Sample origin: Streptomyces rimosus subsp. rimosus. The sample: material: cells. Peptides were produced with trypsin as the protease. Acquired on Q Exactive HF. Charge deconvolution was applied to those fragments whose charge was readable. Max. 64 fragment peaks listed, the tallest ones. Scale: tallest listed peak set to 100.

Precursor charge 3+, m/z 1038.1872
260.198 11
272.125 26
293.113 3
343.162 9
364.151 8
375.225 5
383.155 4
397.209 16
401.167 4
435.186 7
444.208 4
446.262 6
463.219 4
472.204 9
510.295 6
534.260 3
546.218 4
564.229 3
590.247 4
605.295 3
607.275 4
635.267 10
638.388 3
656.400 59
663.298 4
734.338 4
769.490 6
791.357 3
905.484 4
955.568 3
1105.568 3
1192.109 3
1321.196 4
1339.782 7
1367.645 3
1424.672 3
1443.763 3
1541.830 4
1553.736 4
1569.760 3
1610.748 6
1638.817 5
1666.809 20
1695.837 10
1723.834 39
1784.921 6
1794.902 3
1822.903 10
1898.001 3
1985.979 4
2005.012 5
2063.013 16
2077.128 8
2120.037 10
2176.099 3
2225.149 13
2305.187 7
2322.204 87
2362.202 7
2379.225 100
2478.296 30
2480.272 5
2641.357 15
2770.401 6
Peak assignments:
260.198  y2+ +LK
375.225  y3+ +D
446.262  y4+ +A
656.400  y6+ +PL
769.490  y7+ +I
955.568  y8+ +W
1339.782  y11+ +RVE
1541.830  y13+ +SD
1784.921  y15+ +NE
1898.001  y16+ +L
2225.149  y19+ +PTE
2322.204  y20+ +P
2379.225  y21+ +G
2478.296  y22+ +V
2641.357  y23+ +Y
2770.401  y24+ +E
272.125  b3+ +AEA
343.162  b4+ +A
472.204  b5+ +E
635.267  b6+ +Y
734.338  b7+ +V
791.357  b8+ +G
638.388  y6-H2O+
2305.187  y20-NH3+
2362.202  y21-NH3+
1424.672  b14-H2O+
444.208  a5+
607.275  a6+
293.113  int EY
364.151  int AEY
397.209  int PLAD
401.167  int EAAE
435.186  int AAEY
463.219  int AEYV
510.295  int PLADL
Ranked matches:
* AEAAEYVGPPTELNESDRVEWIPLADLK, secure
Chemical formula: C139H214N34O47 | Calculated monoisotopic mass: 3111.5401 Da | Mass error: -0.1 ppm | Share of listed intensity explained: 72% | Residues whose order the peaks leave open: A1-A3, P10-E12, N14-E15, S16-D17, R18-E20, P23-L24, L27-K28